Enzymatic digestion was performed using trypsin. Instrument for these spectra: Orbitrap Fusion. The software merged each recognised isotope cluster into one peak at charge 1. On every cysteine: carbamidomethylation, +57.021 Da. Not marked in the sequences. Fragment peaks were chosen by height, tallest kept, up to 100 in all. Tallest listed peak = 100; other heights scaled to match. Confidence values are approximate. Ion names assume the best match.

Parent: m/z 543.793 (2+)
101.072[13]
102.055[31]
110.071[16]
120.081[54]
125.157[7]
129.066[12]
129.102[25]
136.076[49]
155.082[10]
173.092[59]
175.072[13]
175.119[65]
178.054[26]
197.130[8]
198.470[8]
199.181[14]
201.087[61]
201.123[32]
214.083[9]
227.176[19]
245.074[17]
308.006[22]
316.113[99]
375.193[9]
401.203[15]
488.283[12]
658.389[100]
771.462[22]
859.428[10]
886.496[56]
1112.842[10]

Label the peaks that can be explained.
m/z 175.12: y(1) +R
m/z 375.19: y(3) +AE
m/z 488.28: y(4) +L
m/z 658.39: y(6) +LG
m/z 771.46: y(7) +I
m/z 886.50: y(8) +D
m/z 201.09: b(2) +AE
m/z 316.11: b(3) +D
m/z 173.09: a(2)
m/z 199.18: internal IL-28
m/z 227.18: internal IL
m/z 245.07: internal ED
m/z 102.06: imm. E

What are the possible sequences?
AEDILGLAER
Confidence: firm

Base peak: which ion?
That peak, m/z 658.389, is y(6): the last 6 residues (LGLAER), charge 1+.